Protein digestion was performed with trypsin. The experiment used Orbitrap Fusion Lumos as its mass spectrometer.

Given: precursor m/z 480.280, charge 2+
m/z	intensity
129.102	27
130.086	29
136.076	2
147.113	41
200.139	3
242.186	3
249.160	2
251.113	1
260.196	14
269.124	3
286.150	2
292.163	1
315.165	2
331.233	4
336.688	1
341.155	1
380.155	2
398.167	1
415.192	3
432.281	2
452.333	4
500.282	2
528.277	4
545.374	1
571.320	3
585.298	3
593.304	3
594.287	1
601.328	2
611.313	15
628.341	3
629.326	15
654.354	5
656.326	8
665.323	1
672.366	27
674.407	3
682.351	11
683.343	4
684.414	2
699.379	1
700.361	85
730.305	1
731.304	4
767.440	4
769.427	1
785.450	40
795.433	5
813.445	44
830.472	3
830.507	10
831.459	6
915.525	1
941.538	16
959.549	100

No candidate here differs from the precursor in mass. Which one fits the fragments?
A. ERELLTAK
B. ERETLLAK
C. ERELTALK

The answer is C, ERELTALK.

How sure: confident
Peak identities:
m/z 147.113: y1
m/z 260.196: y2
m/z 331.233: y3
m/z 432.281: y4
m/z 674.407: y6
m/z 830.507: y7
m/z 286.150: b2
m/z 415.192: b3
m/z 528.277: b4
m/z 629.326: b5
m/z 315.165: b5²⁺
m/z 700.361: b6
m/z 813.445: b7
m/z 129.102: y1-H2O
m/z 130.086: y1-NH3
m/z 242.186: y2-H2O
m/z 269.124: b2-NH3
m/z 398.167: b3-NH3
m/z 611.313: b5-H2O
m/z 682.351: b6-H2O
m/z 795.433: b7-H2O
m/z 500.282: a4
m/z 601.328: a5
m/z 672.366: a6
m/z 785.450: a7
m/z 959.549: prec